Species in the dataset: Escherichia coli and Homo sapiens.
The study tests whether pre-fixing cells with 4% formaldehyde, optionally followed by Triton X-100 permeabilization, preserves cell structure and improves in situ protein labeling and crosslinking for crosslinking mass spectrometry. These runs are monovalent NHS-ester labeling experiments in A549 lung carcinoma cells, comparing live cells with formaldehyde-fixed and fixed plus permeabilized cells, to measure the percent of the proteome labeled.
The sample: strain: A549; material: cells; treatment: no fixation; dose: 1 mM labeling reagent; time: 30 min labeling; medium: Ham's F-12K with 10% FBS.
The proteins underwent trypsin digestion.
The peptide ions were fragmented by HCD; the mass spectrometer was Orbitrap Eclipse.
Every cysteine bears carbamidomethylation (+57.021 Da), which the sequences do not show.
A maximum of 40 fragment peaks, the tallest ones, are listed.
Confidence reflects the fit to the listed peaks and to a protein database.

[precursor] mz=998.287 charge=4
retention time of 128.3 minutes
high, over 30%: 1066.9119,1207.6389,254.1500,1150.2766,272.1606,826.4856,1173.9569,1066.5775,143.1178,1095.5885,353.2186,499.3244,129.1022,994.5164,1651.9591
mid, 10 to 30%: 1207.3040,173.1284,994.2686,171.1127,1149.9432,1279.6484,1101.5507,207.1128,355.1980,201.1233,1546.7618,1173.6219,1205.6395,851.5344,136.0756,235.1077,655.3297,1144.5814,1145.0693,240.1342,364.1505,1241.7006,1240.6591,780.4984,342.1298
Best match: GITVTAYSPLGSPDRPWAKPEDPSLLEDPKIKEIAAK
Confidence in the match: 0.90
Modified residues: none; Calculated monoisotopic mass: 3989.1150 Da; Backbone bonds with an ion: 10 of 36; Precursor neutral mass: 3989.119 Da; Order taken from the database: G1-I2, P9-D22, P23-L26, E27-D28, P29-K37
What each peak is: y(1)-18 (129.1022), imm. Y (136.0756), a(2) (143.1178), b(2) (171.1127), y(2)-17 (201.1233), int(AY-28) (207.1128), int(AY) (235.1077), b(3)-18 (254.1500), b(3) (272.1606), int(PED) (342.1298), b(4)-18 (353.2186), int(KPE) (355.1980), y(9)^2+ (499.3244), int(PSLLED) (655.3297), y(15)^2+ (826.4856), y(29)^3+ (1066.5775), y(29)^3+ M+1 (1066.9119), y(30)^3+ (1095.5885), y(31)^3+ (1149.9432), y(31)^3+ M+1 (1150.2766), y(32)^3+ (1173.6219), y(32)^3+ M+1 (1173.9569), y(33)^3+ (1207.3040), y(33)^3+ M+1 (1207.6389), y(11) (1241.7006), y(15) (1651.9591)